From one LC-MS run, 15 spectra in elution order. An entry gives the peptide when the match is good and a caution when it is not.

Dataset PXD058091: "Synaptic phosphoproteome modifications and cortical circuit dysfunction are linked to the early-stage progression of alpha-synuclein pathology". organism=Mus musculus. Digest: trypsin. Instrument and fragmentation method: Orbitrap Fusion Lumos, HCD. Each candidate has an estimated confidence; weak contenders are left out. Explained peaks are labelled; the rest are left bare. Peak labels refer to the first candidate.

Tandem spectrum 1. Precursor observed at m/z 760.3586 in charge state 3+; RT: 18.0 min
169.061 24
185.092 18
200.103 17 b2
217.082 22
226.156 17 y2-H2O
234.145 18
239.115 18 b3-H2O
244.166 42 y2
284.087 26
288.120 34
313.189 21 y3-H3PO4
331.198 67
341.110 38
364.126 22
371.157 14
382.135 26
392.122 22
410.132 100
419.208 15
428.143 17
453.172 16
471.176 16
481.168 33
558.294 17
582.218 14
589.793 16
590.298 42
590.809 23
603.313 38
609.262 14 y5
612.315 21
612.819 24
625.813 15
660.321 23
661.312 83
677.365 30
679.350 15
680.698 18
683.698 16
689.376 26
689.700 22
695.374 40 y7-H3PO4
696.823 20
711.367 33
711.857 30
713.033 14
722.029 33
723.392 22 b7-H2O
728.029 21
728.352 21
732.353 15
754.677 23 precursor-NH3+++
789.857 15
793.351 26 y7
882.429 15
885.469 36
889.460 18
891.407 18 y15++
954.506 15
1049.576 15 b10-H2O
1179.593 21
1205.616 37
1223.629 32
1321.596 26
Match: AQGQIRSPTKTHT[Phospho]PSPTS[Phospho]PK (tentative, 40%) / AQGQIRS[Phospho]PTKTHTPSPTS[Phospho]PK (doubtful, 20%) / AQGQIRSPTKT[Phospho]HTPSPTS[Phospho]PK (doubtful, 10%)
Too few site-determining ions to place the modification firmly.

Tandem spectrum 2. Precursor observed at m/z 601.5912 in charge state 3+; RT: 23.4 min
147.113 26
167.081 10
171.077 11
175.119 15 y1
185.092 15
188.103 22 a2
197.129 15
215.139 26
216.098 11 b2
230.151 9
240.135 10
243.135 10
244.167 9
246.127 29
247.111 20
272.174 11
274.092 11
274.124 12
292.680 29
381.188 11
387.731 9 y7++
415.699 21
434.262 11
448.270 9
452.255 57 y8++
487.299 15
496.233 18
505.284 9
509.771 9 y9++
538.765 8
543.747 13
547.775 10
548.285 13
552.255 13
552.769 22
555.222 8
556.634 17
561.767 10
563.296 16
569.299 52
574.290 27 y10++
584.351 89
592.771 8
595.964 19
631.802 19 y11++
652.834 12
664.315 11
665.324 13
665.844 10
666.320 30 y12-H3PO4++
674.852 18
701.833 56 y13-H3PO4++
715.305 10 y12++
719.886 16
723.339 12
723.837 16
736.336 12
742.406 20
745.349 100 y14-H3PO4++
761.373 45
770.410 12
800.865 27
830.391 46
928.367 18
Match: NTSAS[Phospho]DEDERLSVGSR (confident, 99%)

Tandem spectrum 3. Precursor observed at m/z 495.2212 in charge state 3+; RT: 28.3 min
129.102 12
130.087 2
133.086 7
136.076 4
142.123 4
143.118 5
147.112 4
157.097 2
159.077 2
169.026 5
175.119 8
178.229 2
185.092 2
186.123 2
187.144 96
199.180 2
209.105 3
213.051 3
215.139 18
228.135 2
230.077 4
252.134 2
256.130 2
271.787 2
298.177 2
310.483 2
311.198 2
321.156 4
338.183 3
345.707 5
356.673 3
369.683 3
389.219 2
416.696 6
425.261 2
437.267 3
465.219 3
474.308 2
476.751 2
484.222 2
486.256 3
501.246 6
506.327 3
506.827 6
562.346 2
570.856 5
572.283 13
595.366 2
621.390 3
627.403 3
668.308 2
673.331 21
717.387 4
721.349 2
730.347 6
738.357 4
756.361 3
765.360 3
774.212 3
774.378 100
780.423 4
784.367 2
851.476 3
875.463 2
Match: no confident match

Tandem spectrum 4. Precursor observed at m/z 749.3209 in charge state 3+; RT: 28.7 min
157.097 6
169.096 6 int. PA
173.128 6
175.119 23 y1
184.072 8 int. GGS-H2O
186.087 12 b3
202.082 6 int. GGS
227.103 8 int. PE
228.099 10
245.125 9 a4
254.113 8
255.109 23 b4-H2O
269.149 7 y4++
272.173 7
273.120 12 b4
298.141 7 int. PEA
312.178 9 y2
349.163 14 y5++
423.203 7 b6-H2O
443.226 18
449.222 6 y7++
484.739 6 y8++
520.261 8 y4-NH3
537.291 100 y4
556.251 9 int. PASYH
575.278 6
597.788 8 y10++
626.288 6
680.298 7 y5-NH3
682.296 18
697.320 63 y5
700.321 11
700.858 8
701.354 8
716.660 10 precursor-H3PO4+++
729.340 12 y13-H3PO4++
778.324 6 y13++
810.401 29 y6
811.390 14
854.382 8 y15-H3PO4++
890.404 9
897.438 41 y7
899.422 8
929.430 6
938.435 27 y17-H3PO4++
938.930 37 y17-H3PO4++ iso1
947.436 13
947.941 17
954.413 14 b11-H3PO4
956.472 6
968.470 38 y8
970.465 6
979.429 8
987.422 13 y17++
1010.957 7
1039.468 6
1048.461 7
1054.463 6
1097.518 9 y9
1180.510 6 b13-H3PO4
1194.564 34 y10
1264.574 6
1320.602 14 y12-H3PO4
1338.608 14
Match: AGGSPASYHGS[Phospho]PEASLC[Carbamidomethyl]PQHR (confident, 99%)

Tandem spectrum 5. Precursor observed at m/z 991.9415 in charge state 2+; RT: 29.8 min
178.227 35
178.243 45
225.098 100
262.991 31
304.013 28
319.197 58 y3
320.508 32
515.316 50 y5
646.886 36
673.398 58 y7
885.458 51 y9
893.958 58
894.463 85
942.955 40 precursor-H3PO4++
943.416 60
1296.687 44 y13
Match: KS[Phospho]HSS[Phospho]PSLNPDASPVTAK (tentative, 40%) / KSHS[Phospho]S[Phospho]PSLNPDASPVTAK (doubtful, 35%) / KS[Phospho]HS[Phospho]SPSLNPDASPVTAK (doubtful, 10%)
Too few site-determining ions to place the modification firmly.

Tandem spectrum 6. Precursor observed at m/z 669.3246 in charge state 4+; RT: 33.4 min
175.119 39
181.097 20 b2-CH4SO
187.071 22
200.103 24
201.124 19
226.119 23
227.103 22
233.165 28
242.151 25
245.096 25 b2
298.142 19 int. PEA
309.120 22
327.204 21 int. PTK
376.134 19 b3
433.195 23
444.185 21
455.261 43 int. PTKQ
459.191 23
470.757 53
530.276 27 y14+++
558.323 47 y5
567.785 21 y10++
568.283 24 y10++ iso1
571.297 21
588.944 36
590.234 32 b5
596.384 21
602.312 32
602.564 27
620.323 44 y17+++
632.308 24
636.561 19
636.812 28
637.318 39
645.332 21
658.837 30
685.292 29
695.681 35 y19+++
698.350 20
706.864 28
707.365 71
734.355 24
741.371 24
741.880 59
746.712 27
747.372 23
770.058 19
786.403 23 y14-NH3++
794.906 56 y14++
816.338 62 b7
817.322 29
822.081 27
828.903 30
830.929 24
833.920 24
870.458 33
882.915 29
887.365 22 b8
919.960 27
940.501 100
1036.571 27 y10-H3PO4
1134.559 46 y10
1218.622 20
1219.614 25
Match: M[Oxidation]PMVDPEAQAPTKQPPKSS[Phospho]PNTVK (leaning, 70%) / M[Oxidation]PMVDPEAQAPTKQPPKS[Phospho]SPNTVK (doubtful, 15%)
Too few site-determining ions to place the modification firmly.

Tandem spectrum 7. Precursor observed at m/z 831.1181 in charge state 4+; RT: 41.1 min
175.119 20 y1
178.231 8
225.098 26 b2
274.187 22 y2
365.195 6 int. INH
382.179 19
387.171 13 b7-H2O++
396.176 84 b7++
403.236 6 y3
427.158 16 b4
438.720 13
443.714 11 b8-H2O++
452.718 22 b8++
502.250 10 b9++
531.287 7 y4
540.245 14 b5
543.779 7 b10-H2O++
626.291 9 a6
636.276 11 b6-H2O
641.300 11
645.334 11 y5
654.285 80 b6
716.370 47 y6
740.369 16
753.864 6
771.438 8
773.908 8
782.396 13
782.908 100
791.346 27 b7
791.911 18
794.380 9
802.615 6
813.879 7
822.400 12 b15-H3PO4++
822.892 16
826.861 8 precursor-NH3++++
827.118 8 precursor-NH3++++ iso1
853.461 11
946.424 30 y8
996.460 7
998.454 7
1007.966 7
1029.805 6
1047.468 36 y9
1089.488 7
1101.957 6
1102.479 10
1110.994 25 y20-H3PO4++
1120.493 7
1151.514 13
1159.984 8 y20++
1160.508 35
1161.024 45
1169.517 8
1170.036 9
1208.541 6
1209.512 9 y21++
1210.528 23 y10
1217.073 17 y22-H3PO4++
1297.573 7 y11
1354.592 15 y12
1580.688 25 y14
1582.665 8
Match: HSSDINHLVTQGRES[Phospho]PEGSYTDDANQEVR (leaning, 80%) / HSSDINHLVT[Phospho]QGRESPEGSYTDDANQEVR (doubtful, 20%)
Too few site-determining ions to place the modification firmly.

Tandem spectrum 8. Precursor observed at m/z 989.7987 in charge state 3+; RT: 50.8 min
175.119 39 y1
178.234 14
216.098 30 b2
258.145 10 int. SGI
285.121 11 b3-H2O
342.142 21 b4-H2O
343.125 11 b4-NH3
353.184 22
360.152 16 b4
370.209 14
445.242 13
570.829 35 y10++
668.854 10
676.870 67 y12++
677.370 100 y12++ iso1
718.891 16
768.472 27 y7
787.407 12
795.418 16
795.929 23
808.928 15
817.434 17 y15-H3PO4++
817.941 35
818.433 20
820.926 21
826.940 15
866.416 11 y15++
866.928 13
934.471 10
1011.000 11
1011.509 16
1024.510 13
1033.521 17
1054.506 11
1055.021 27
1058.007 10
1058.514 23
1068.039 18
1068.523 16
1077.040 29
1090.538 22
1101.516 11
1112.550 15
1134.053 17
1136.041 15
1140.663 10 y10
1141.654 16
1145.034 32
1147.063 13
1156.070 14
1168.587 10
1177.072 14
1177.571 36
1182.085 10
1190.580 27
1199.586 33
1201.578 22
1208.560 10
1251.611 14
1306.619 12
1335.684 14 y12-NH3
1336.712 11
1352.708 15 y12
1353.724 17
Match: TNSGISSASGGSTEPTT[Phospho]PDSERPAQALLR (leaning, 75%) / TNSGISSASGGSTEPT[Phospho]TPDSERPAQALLR (doubtful, 15%)
Too few site-determining ions to place the modification firmly.

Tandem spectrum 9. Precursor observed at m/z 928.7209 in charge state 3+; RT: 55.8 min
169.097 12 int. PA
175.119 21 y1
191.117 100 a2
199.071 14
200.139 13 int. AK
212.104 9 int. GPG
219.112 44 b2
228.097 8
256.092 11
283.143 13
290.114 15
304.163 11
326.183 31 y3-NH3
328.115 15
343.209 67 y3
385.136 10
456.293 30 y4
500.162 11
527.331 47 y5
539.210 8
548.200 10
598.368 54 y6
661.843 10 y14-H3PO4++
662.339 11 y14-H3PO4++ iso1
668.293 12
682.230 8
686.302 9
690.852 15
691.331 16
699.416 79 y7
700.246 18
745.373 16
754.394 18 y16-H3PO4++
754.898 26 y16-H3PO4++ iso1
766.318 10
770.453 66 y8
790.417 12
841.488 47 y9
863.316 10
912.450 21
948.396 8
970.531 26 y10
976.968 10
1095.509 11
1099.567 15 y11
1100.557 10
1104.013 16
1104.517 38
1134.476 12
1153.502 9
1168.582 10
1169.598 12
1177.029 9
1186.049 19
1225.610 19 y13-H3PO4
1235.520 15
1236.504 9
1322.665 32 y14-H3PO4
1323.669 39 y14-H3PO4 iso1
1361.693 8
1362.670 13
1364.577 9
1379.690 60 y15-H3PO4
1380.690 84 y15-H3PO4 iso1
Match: AFYGS[Phospho]EEDEAKGPGS[Phospho]EEAATAALPAR (fairly confident, 95%) / AFY[Phospho]GSEEDEAKGPGS[Phospho]EEAATAALPAR (doubtful, 5%)
Too few site-determining ions to place the modification firmly.

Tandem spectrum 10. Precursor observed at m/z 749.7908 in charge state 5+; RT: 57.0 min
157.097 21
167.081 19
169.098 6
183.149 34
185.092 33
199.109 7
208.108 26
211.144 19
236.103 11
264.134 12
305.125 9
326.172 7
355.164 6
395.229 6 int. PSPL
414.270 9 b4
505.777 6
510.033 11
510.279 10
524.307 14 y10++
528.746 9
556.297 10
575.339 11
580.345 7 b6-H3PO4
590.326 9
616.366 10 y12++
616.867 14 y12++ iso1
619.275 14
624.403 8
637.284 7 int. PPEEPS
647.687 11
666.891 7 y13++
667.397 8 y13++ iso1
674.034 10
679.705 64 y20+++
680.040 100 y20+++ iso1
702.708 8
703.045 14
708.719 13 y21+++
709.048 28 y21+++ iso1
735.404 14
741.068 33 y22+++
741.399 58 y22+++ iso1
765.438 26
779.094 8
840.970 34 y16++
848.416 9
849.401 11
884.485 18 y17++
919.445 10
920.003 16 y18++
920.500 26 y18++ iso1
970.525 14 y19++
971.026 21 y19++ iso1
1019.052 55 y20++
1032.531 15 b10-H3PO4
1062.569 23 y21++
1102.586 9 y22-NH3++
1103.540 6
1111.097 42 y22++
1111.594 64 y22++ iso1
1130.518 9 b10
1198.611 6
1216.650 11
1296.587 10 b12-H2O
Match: IAKTPS[Phospho]PPEEPSPLPSPTASPNHTLAPASPAPVRPR (fairly confident, 85%)

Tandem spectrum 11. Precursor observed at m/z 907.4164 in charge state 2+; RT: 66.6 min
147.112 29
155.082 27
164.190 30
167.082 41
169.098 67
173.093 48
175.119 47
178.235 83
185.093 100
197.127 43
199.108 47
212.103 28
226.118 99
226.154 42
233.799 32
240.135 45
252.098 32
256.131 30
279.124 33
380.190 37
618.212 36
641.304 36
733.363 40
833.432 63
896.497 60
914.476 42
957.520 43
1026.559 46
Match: unidentified

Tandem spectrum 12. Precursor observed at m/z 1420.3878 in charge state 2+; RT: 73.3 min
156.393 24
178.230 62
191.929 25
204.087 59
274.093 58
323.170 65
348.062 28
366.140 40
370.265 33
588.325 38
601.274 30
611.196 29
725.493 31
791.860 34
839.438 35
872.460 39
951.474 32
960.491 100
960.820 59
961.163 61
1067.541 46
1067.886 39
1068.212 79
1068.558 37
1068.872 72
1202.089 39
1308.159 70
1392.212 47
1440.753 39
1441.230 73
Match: none found

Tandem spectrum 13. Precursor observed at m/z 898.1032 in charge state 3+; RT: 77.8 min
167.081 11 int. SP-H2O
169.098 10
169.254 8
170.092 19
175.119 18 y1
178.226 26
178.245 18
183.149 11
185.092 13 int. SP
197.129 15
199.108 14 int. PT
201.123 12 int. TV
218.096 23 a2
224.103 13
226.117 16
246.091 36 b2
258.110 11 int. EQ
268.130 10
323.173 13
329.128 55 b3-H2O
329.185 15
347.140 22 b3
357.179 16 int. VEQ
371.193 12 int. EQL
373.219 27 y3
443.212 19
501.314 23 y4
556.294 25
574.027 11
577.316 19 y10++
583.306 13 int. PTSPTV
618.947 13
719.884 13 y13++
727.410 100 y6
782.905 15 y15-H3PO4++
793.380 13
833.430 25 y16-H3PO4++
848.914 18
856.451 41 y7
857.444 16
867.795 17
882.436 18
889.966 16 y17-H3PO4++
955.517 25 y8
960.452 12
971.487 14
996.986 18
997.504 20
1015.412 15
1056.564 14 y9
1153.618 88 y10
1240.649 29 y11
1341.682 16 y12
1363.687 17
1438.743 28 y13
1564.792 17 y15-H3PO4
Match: NMTVEQLLTGS[Phospho]PTSPTVEPEKPTR (confident, 98%)

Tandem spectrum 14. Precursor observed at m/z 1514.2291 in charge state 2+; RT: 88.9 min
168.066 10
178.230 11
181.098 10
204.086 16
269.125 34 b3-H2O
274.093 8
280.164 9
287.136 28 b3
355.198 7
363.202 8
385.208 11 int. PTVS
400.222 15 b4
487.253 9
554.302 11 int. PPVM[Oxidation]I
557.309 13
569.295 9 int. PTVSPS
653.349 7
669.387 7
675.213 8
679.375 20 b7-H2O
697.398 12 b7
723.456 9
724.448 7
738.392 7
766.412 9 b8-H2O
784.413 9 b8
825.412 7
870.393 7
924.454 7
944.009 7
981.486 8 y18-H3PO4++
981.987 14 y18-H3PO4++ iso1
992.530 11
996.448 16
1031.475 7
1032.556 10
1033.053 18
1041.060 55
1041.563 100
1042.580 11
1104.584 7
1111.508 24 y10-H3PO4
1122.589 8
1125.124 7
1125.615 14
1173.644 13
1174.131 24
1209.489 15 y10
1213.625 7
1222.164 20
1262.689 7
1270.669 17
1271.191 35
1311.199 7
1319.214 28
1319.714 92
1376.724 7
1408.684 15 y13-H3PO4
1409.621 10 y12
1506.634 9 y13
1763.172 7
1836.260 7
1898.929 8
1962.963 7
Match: GTQLPTVSPSPPVM[Oxidation]IPTVPHTEYIEGS[Phospho]P (tentative, 60%) / GTQLPTVSPSPPVM[Oxidation]IPTVPHT[Phospho]EYIEGSP (doubtful, 25%)
Too few site-determining ions to place the modification firmly.

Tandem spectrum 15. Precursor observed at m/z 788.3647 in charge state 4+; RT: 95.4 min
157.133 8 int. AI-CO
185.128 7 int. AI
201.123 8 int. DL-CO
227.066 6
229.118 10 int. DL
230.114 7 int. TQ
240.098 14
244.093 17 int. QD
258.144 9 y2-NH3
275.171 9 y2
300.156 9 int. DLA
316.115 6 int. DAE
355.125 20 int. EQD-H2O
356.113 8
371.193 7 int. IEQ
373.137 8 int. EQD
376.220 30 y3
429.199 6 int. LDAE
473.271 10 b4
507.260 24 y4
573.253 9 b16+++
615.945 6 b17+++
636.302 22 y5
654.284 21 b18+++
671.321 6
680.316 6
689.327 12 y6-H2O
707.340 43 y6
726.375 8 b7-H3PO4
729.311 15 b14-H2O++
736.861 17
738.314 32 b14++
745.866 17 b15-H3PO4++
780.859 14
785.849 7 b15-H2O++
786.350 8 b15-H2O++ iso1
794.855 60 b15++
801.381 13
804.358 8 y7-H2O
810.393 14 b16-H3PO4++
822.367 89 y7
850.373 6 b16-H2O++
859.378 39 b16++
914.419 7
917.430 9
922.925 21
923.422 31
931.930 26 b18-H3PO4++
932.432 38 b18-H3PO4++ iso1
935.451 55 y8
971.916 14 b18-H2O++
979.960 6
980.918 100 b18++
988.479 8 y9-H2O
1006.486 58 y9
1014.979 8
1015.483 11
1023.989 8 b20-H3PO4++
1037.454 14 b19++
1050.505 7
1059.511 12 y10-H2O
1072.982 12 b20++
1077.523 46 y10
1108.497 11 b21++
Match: KKSEPSS[Phospho]PDHGSSAIEQDLAALDAEMTQK (tentative, 60%) / KKSEPS[Phospho]SPDHGSSAIEQDLAALDAEMTQK (doubtful, 20%) / KKSEPSSPDHGS[Phospho]SAIEQDLAALDAEMTQK (doubtful, 10%)
Too few site-determining ions to place the modification firmly.